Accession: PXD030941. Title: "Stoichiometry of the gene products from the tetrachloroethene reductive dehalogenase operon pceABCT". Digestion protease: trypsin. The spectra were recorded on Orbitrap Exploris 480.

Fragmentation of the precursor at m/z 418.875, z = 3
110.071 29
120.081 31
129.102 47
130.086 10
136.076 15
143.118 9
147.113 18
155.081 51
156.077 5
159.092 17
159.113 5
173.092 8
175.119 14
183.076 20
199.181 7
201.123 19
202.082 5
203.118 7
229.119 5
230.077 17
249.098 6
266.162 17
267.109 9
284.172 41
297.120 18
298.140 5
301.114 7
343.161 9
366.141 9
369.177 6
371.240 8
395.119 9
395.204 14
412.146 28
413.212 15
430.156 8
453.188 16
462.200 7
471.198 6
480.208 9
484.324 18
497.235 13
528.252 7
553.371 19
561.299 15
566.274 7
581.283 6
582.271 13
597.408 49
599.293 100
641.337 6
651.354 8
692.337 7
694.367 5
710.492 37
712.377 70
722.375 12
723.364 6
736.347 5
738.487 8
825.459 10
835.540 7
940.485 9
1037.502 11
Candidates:
- EANDIIWEHK (prob. 99%)
Modified residues: none
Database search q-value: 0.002
Fragment assignments: 147.113 [y1] | 284.172 [y2] | 413.212 [y3] | 599.293 [y4] | 712.377 [y5] | 825.459 [y6] | 940.485 [y7] | 430.156 [b4] | 129.102 [y1-H2O] | 130.086 [y1-NH3] | 266.162 [y2-H2O] | 395.204 [y3-H2O] | 581.283 [y4-H2O] | 582.271 [y4-NH3] | 694.367 [y5-H2O] | 1037.502 [y8-NH3] | 183.076 [b2-H2O] | 297.120 [b3-H2O] | 412.146 [b4-H2O] | 173.092 [a2] | 201.123 [int(DI-CO)] | 202.082 [int(ND-CO)] | 229.119 [int(DI)] | 230.077 [int(ND)] | 249.098 [int(EH-H2O)] | 267.109 [int(EH)] | 301.114 [int(AND)] | 343.161 [int(NDI)] | 453.188 [int(WEH)] | 566.274 [int(IWEH)] | 110.071 [imm(H)] | 159.092 [imm(W)]
Likely interfering peptide: KLILVPR (2+), giving 175.119 [y1] | 371.240 [y3] | 484.324 [y4] | 597.408 [y5] | 710.492 [y6]